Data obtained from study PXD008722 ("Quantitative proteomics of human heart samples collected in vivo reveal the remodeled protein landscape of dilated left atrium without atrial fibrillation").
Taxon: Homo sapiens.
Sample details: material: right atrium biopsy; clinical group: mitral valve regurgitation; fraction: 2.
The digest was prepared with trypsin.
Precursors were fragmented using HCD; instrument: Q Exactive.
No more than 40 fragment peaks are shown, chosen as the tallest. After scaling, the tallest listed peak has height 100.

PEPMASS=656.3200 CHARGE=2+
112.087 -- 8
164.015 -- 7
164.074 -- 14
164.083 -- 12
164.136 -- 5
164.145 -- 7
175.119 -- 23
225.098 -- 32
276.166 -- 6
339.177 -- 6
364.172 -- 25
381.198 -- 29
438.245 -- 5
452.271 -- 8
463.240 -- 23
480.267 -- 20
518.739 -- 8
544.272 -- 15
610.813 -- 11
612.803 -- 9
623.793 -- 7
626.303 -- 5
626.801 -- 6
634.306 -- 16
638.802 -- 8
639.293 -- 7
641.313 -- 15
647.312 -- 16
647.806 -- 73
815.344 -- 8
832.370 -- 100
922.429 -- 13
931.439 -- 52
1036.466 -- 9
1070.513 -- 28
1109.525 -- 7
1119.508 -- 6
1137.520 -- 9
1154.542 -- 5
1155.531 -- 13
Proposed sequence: SHRVPC[Carbamidomethyl]GQNTR (0.99)
Modified residues: carbamidomethylation on C6; Chemical formula: C51H86N22O17S; Precursor mass error: -0.6 ppm; Matched intensity: 78%; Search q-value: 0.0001; Protein match: Titin (TTN, Q8WZ42); Location: 33309-33319; Precursor neutral mass: 1310.625 Da; Order taken from the database: P5-Q8
Annotated peaks:
112.087 -- 8 = immonium R-NH3
164.015 -- 7 = unknown
164.074 -- 14 = unknown
164.083 -- 12 = unknown
164.136 -- 5 = unknown
164.145 -- 7 = unknown
175.119 -- 23 = y1
225.098 -- 32 = b2
276.166 -- 6 = y2
339.177 -- 6 = unknown
364.172 -- 25 = b3-NH3
381.198 -- 29 = b3
438.245 -- 5 = unknown
452.271 -- 8 = a4
463.240 -- 23 = b4-NH3
480.267 -- 20 = b4
518.739 -- 8 = b9^2
544.272 -- 15 = y9^2
610.813 -- 11 = unknown
612.803 -- 9 = y10^2
623.793 -- 7 = unknown
626.303 -- 5 = unknown
626.801 -- 6 = unknown
634.306 -- 16 = unknown
638.802 -- 8 = unknown
639.293 -- 7 = unknown
641.313 -- 15 = unknown
647.312 -- 16 = prec-H2O^2
647.806 -- 73 = prec-NH3^2
815.344 -- 8 = y7-NH3
832.370 -- 100 = y7
922.429 -- 13 = b8
931.439 -- 52 = y8
1036.466 -- 9 = b9
1070.513 -- 28 = y9-NH3
1109.525 -- 7 = a10
1119.508 -- 6 = b10-H2O
1137.520 -- 9 = b10
1154.542 -- 5 = unknown
1155.531 -- 13 = unknown